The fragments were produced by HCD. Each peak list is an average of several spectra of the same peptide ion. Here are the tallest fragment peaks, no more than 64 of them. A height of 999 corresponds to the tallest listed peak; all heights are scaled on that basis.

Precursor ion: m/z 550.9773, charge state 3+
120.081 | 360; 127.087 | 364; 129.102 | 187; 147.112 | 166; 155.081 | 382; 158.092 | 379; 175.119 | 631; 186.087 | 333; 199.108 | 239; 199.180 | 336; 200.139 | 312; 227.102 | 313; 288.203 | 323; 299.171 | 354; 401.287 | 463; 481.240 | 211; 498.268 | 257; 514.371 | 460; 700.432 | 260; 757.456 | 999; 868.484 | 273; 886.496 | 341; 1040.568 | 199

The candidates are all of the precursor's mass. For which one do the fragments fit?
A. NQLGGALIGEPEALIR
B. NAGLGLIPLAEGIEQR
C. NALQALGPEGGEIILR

Best fit: C

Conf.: 99%
Annotated peaks: internal GP-CO = 127.09, internal GP = 155.08, a2 = 158.09, y1 = 175.12, b2 = 186.09, internal PE-CO = 199.11, internal PE = 227.10, y2 = 288.20, b3 = 299.17, y3 = 401.29, b5-NH3 = 481.24, b5 = 498.27, y4 = 514.37, y6 = 700.43, y7 = 757.46, y8-H2O = 868.48, y8 = 886.50, y10 = 1040.57